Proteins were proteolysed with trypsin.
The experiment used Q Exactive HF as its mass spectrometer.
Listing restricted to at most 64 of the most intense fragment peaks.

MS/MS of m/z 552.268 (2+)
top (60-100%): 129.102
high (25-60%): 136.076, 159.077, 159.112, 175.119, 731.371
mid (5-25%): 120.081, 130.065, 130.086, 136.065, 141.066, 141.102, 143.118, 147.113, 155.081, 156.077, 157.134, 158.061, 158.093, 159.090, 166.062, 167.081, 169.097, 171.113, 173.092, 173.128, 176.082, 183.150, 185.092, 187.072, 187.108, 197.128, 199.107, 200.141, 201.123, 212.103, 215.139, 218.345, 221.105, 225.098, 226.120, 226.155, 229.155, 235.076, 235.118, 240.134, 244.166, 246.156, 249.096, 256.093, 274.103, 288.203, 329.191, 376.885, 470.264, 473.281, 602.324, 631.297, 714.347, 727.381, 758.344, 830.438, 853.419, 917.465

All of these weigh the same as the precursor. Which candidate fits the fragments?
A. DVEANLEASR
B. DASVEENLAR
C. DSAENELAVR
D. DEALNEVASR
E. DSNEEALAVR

Pick B, DASVEENLAR. Counting the matched b and y ions gives 1 for A, 9 for B, 3 for C, 1 for D and 1 for E.

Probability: 99%
Matched peaks: 175.119 -> y1+, 731.371 -> y6+, 159.077 -> a2+, 256.093 -> b3-H2O+, 187.072 -> b2+, 602.324 -> y5+, 158.093 -> y1-NH3+, 830.438 -> y7+, 473.281 -> y4+, 917.465 -> y8+, 274.103 -> b3+, 714.347 -> y6-NH3+, 246.156 -> y2+